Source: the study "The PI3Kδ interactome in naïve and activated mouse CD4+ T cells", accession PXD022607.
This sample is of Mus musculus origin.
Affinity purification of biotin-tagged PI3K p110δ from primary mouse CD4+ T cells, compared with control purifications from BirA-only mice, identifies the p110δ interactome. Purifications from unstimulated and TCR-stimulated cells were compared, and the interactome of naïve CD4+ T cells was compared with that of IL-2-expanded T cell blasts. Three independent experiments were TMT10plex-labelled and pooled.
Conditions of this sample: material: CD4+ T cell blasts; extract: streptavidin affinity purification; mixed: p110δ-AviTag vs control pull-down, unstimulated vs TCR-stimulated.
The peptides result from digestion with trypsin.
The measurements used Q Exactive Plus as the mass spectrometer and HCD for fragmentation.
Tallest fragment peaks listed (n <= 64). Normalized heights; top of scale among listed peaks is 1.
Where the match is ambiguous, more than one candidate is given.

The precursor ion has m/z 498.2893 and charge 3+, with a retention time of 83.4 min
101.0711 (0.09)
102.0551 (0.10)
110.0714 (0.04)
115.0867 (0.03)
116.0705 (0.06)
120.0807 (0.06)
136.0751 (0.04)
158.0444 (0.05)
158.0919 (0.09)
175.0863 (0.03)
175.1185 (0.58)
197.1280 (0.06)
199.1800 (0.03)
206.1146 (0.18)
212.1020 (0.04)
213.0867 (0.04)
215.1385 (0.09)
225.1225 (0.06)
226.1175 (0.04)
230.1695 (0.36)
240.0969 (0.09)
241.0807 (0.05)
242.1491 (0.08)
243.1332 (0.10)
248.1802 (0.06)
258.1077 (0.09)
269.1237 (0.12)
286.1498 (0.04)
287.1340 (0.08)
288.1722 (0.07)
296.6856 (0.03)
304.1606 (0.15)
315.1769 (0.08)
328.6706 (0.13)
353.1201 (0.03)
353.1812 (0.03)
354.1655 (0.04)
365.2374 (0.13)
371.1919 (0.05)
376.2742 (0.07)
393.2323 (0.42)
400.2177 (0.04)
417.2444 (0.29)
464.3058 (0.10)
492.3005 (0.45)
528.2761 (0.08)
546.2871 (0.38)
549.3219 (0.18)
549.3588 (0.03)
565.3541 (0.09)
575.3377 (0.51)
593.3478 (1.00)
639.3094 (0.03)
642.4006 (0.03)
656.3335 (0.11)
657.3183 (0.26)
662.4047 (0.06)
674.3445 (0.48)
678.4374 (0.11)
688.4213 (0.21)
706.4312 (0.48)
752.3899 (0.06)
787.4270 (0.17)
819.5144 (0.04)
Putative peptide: (tmt)-YVTLLQELER
Est. probability: 99%
Other possibilities: -
Mods: a TMT 6/10/11-plex tag on the N-terminus | Chemical formula: C65[13C]4H114N15[15N]O20 | Theoretical neutral mass: 1491.8500 Da | Error: -2.6 ppm | Backbone bonds with an ion: 9 of 9 | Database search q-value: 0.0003 | Species: Mus musculus | Measured neutral mass: 1491.846 Da | Order taken from the database: none
Peak assignments: Imm-Q at 101.0711; Imm-E at 102.0551; Imm-Y at 136.0751; y1-NH3 at 158.0919; y1 at 175.1185; int. TL-H2O at 197.1280; int. TL at 215.1385; int. EL-H2O at 225.1225; tag ion at 230.1695; int. QE-H2O at 240.0969; int. LQ at 242.1491; int. EL at 243.1332; int. QE at 258.1077; y2-H2O at 286.1498; y2-NH3 at 287.1340; y2 at 304.1606; y5-H2O 2+ at 328.6706; int. LQE-H2O at 353.1812; a1 at 365.2374; int. LQE at 371.1919; b1 at 393.2323; y3-NH3 at 400.2177; y3 at 417.2444; a2 at 464.3058; b2 at 492.3005; y4-H2O at 528.2761; y4 at 546.2871; a3 at 565.3541; b3-H2O at 575.3377; b3 at 593.3478; y5-H2O at 656.3335; y5-NH3 at 657.3183; y5 at 674.3445; a4 at 678.4374; b4-H2O at 688.4213; b4 at 706.4312; y6 at 787.4270; b5 at 819.5144